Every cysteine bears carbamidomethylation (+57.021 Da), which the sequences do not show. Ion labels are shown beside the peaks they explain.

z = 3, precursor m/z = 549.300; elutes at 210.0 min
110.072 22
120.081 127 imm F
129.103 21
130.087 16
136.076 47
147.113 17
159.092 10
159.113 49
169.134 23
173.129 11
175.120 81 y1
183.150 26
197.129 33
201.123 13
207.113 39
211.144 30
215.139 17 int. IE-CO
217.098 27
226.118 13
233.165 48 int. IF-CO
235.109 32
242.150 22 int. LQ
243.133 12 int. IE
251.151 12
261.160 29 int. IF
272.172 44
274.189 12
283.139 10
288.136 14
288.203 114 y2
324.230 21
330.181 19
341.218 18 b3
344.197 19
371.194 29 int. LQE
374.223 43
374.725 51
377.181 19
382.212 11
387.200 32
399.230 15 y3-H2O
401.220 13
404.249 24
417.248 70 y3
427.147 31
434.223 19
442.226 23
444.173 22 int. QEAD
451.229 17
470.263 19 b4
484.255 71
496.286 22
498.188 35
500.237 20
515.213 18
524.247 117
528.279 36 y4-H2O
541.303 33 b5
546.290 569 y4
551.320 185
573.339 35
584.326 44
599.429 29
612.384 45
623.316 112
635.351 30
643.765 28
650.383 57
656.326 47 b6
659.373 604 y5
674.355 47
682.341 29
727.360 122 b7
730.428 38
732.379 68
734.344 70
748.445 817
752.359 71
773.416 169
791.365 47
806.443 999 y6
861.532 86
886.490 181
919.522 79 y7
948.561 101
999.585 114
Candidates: {"VLQEADAIFIEEIR": "99%"}
Modifications: none | Molecular formula: C74H120N18O24 | Cleavages seen: 11 of 13 | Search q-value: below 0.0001 | Neutral mass: 1644.878 Da | Order taken from the database: V1-Q3

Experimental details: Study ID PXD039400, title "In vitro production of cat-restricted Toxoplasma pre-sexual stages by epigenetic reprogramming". The study covers Homo sapiens and Toxoplasma gondii RH. Proteins were subjected to digestion with trypsin. Data were collected on Q Exactive HF.